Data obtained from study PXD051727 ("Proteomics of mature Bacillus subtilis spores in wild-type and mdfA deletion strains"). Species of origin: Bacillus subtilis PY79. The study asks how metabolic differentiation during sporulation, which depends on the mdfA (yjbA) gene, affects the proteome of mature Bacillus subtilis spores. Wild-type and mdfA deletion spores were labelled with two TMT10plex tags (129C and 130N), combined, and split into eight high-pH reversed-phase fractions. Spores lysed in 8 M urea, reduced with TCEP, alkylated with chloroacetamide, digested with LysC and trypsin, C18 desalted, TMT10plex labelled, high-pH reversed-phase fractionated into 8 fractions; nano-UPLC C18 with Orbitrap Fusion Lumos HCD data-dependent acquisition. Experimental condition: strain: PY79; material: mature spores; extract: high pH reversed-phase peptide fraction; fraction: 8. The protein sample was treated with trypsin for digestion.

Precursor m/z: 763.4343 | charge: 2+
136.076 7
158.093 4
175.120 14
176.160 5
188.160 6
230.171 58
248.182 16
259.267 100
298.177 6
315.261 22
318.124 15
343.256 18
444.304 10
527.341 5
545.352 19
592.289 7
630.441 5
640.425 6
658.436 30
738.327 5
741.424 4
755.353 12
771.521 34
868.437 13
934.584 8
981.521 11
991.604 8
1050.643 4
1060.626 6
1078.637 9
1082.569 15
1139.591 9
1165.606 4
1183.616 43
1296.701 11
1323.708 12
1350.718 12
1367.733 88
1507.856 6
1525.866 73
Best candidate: [+229.1629]-ITTLLYGSLC[+57.0215]R
Probability: 0.99
Also possible: nothing close
Mods: a TMT 6/10/11-plex tag on the N-terminus and carbamidomethylation on C10
Molecular formula: C65[13C]4H117N16[15N]O19S
Mass error: +0.2 ppm
Protein match: Aldo-keto reductase YhdN (yhdN, P80874)
Residues: 198-208
Species: Bacillus subtilis
Order not fixed by the main ion series: L9-C10
Fragment assignments: precursor = 1525.866, cleaved tag = 230.171, y10 = 1183.616, b5 = 771.521, b4 = 658.436, a1 = 315.261, b3 = 545.352, b1 = 343.256, y9 = 1082.569, y2-NH3 = 318.124, y1 = 175.120, y7 = 868.437, y6 = 755.353, y8 = 981.521, b2 = 444.304, b8 = 1078.637, b6 = 934.584, b7 = 991.604, imm Y = 136.076, y5 = 592.289, b8-H2O = 1060.626, b4-H2O = 640.425, a4 = 630.441, b3-H2O = 527.341, y6-NH3 = 738.327, a8 = 1050.643, y10-H2O = 1165.606, y1-NH3 = 158.093